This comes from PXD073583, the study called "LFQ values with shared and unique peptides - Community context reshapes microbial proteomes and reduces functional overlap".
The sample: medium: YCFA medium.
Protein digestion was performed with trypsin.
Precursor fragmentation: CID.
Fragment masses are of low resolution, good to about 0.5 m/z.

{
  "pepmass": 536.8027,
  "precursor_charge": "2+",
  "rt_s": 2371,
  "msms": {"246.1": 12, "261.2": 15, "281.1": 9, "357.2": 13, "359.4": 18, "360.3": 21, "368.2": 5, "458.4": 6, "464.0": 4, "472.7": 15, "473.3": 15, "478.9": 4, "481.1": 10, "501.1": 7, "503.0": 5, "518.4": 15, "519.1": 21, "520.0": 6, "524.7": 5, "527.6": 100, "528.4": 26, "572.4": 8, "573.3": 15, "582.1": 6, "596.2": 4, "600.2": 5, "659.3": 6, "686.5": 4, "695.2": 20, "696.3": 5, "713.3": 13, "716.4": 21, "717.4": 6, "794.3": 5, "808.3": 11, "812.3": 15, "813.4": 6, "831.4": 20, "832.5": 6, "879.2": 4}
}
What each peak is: y2 at 261.2, b4 at 357.2, y3 at 360.3, y9^2 at 472.7, y4 at 473.3, b6 at 501.1, precursor-H2O^2 at 527.6, y5 at 572.4, b7 at 600.2, y6 at 659.3, b8 at 713.3, y7 at 716.4, y7 isotope at 717.4, b9-H2O at 794.3, b9 at 812.3, y8 at 831.4, y8 isotope at 832.5
Leading candidate: AGLDGSVIVNK
Chance of being right: 99%
Modified residues: none
Elemental formula: C46H81N13O16
Calculated monoisotopic mass: 1071.5924 Da
Precursor error: -1.5 ppm
Share of listed intensity explained: 57%
Backbone bonds with an ion: 8 of 10
Organism: Butyrivibrio fibrisolvens
Precursor neutral mass: 1071.591 Da
Cleavage: one end was not made by the enzyme
Order not shown by the fragments: A1-G2, N10-K11